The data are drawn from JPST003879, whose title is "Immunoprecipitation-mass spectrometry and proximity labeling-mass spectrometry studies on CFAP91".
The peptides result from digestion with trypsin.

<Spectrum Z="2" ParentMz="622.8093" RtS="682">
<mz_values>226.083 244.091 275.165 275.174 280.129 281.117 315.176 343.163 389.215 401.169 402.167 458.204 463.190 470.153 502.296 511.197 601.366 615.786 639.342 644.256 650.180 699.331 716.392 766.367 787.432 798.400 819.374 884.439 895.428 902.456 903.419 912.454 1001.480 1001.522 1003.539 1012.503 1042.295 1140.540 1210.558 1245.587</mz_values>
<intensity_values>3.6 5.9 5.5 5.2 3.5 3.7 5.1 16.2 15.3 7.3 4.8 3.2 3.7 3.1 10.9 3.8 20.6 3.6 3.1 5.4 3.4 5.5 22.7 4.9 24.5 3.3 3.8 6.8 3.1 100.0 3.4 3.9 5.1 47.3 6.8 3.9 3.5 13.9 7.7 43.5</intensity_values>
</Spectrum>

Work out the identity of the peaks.
226.083 -> b2-18; 244.091 -> b2; 275.174 -> y3; 343.163 -> b3; 389.215 -> y4; 401.169 -> int(VDAD); 502.296 -> y5; 601.366 -> y6; 644.256 -> b6; 716.392 -> y7; 787.432 -> y8; 884.439 -> y9-18; 902.456 -> y9; 1001.522 -> y10

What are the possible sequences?
NEVDADVINAGK (0.99)

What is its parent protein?
Succinyl-CoA:3-ketoacid coenzyme A transferase 2A, mitochondrial (Oxct2a, Q9JJN4), residues 355 to 366 (other genes whose proteins hold it: 1).